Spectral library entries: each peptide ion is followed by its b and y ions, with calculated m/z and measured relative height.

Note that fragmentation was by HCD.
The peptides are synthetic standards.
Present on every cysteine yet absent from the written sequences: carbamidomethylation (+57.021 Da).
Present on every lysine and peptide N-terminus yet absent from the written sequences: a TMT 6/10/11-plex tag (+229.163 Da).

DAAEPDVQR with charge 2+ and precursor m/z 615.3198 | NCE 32
175.119|29 [y1];303.178|3 [y2];345.197|23 [b1];402.246|98 [y3];416.234|12 [b2];487.271|18 [b3];517.273|1 [y4];614.326|60 [y5];616.314|100 [b4];713.367|2 [b5]
743.368|4 [y6];814.405|9 [y7];828.394|96 [b6];885.442|25 [y8];927.462|17 [b7];1055.521|12 [b8]

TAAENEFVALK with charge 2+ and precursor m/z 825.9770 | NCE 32
331.218|50 [b1];376.276|100 [y1];402.255|48 [b2];473.292|42 [b3];489.360|55 [y2];560.397|87 [y3];602.335|47 [b4];659.465|36 [y4];716.378|26 [b5];806.534|37 [y5]
845.420|64 [b6];935.576|14 [y6];992.489|58 [b7];1049.619|25 [y7];1091.557|51 [b8];1162.594|47 [b9];1178.662|16 [y8];1249.699|19 [y9];1275.678|22 [b10];1320.736|19 [y10]

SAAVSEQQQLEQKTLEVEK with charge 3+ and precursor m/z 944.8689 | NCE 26
317.202|42 [b1];376.276|85 [y1];388.239|45 [b2];459.276|92 [b3];505.318|59 [y2];558.345|100 [b4];604.387|58 [y3];645.377|36 [b5];652.913|27 [y7(2+)];716.942|60 [y8(2+)]
733.429|49 [y4];774.419|51 [b6];781.464|35 [y9(2+)];838.006|36 [y10(2+)];846.513|41 [y5];902.035|26 [y11(2+)];902.478|47 [b7];943.523|58 [b13(2+)];947.561|75 [y6];966.064|23 [y12(2+)]
994.047|33 [b14(2+)];1030.094|39 [y13(2+)];1050.589|24 [b15(2+)];1094.615|19 [y14(2+)];1115.110|66 [b16(2+)];1138.131|76 [y15(2+)];1158.595|31 [b9];1164.644|29 [b17(2+)];1187.665|30 [y16(2+)];1223.184|32 [y17(2+)]
1229.166|36 [b18(2+)];1258.702|32 [y18(2+)];1271.679|21 [b10];1304.819|20 [y7];1400.722|29 [b11];1432.878|15 [y8];1528.781|15 [b12];1561.920|23 [y9];1675.004|11 [y10];1886.038|4 [b13]

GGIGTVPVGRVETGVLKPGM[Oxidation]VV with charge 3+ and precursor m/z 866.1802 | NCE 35
287.192|12 [b1];344.213|19 [b2];457.297|31 [b3];514.319|12 [b4];518.264|38 [y5];562.343|38 [b10(2+)];615.366|44 [b5];676.398|38 [b12(2+)];714.435|100 [b6];726.922|6 [b13(2+)]
755.433|12 [b14(2+)];804.967|19 [b15(2+)];861.509|69 [b16(2+)];875.522|12 [y6];910.556|25 [b8];942.053|6 [y16(2+)];1040.138|31 [b17(2+)];1123.678|6 [b10];1190.693|6 [b20(2+)]

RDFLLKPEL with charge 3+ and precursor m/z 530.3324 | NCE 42
132.102|7 [y1];193.639|11 [b1(2+)];251.153|100 [b2(2+)];261.145|12 [y2];324.687|30 [b3(2+)];358.197|64 [y3];381.229|25 [b4(2+)];437.771|26 [b5(2+)];501.298|12 [b2];616.400|64 [b6(2+)]
648.367|11 [b3];715.455|43 [y4];761.451|25 [b4];828.539|12 [y5];874.535|36 [b5]

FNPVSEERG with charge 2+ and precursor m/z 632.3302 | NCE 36
232.140|35 [y2];361.183|100 [y3];377.239|53 [b1];490.226|4 [y4];491.282|98 [b2];577.258|13 [y5];588.334|10 [b3];594.814|23 [b8(2+)];676.326|5 [y6];687.403|35 [b4]
773.379|61 [y7];887.422|45 [y8];903.477|37 [b6];1032.520|17 [b7]

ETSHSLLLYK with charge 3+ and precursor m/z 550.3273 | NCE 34
342.679|35 [b4(2+)];359.213|1 [b1];376.276|29 [y1];386.195|100 [b5(2+)];442.737|46 [b6(2+)];460.260|2 [b2];499.279|25 [b7(2+)];539.339|65 [y2];547.292|14 [b3];555.821|3 [b8(2+)]
652.423|43 [y3];684.351|4 [b4];765.507|22 [y4];771.383|4 [b5];878.591|5 [y5];884.468|1 [b6];965.623|3 [y6]

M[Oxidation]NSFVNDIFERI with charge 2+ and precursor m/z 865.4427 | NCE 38
132.102|2 [y1];288.203|37 [y2];417.246|5 [y3];491.249|5 [b2];564.314|46 [y4];578.281|6 [b3];677.398|100 [y5];725.349|13 [b4];792.425|8 [y6];799.895|4 [b11(2+)]
824.417|16 [b5];906.468|14 [y7];1005.536|9 [y8];1053.487|18 [b7];1152.605|10 [y9];1166.571|3 [b8];1239.637|11 [y10];1353.680|20 [y11]

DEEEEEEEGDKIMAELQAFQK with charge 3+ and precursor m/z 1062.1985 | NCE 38
345.197|65 [b1];376.276|100 [y1];474.240|36 [b2];504.334|67 [y2];603.282|36 [b3];651.403|61 [y3];722.440|60 [y4];732.325|33 [b4];850.498|34 [y5];861.368|35 [b5]
883.026|68 [y11(2+)];889.404|59 [b11(2+)];940.539|4 [y12(2+)];945.946|44 [b12(2+)];963.582|29 [y6];969.050|17 [y13(2+)];990.410|29 [b6];1011.467|34 [b13(2+)];1033.571|11 [y14(2+)];1046.985|25 [b14(2+)]
1092.625|19 [y7];1111.507|43 [b15(2+)];1119.453|20 [b7];1162.614|6 [y16(2+)];1163.662|27 [y8];1168.049|14 [b16(2+)];1227.135|6 [y17(2+)];1232.078|17 [b17(2+)];1248.495|19 [b8];1267.596|10 [b18(2+)]
1291.657|3 [y18(2+)];1294.703|26 [y9];1305.517|3 [b9];1341.131|5 [b19(2+)];1407.787|9 [y10];1420.544|37 [b10]

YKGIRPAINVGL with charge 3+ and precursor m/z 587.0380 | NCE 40
132.102|29 [y1];189.123|32 [y2];288.192|3 [y3];375.749|5 [b2(2+)];393.234|5 [b1];404.260|6 [b3(2+)];460.802|13 [b4(2+)];538.853|14 [b5(2+)];587.379|53 [b6(2+)];622.898|20 [b7(2+)]
679.440|20 [b8(2+)];683.940|4 [y11(2+)];736.461|100 [b9(2+)];785.995|5 [b10(2+)];814.506|9 [b11(2+)];920.597|2 [b4];1009.615|2 [y10];1471.915|2 [b9]

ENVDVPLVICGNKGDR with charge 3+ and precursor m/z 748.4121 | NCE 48
175.119|34 [y1];290.146|2 [y2];347.167|4 [y3];359.213|29 [b1];438.248|1 [y6(2+)];473.256|37 [b2];572.324|13 [b3];687.351|100 [b4];704.425|1 [y4];729.408|1 [y11(2+)]
786.419|24 [b5];875.490|3 [y6];883.472|3 [b6];996.556|3 [b7];1035.520|3 [y7];1148.604|3 [y8];1247.673|1 [y9];1457.810|2 [y11]

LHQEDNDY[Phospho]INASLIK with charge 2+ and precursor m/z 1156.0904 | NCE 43
343.254|75 [b1];376.276|100 [y1];480.313|56 [b2];489.360|40 [y2];541.259|30 [b7(2+)];602.444|16 [y3];608.372|29 [b3];662.774|16 [b8(2+)];689.476|23 [y4];737.414|14 [b4]
760.513|10 [y5];852.441|24 [b5];874.556|13 [y6];966.484|7 [b6];987.640|4 [y7];1081.511|20 [b7]

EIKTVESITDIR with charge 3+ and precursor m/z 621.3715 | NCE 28
175.119|4 [y1];288.203|100 [y2];359.213|1 [b1];415.281|2 [b3(2+)];465.805|2 [b4(2+)];515.339|4 [b5(2+)];579.860|6 [b6(2+)];623.376|4 [b7(2+)];679.918|3 [b8(2+)];730.442|2 [b9(2+)]
787.956|75 [b10(2+)];844.498|1 [b11(2+)]

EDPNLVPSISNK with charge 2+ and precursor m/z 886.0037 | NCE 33
359.213|12 [b1];376.276|9 [y1];474.240|88 [b2];490.319|7 [y2];571.292|1 [b3];577.351|17 [y3];685.335|10 [b4];690.435|4 [y4];777.467|4 [y5];798.419|35 [b5]
874.520|100 [y6];897.488|45 [b6];973.588|11 [y7];1081.573|2 [b8];1086.672|3 [y8];1194.657|2 [b9];1200.715|1 [y9];1281.689|1 [b10];1297.768|27 [y10];1395.732|1 [b11]
1412.795|2 [y11]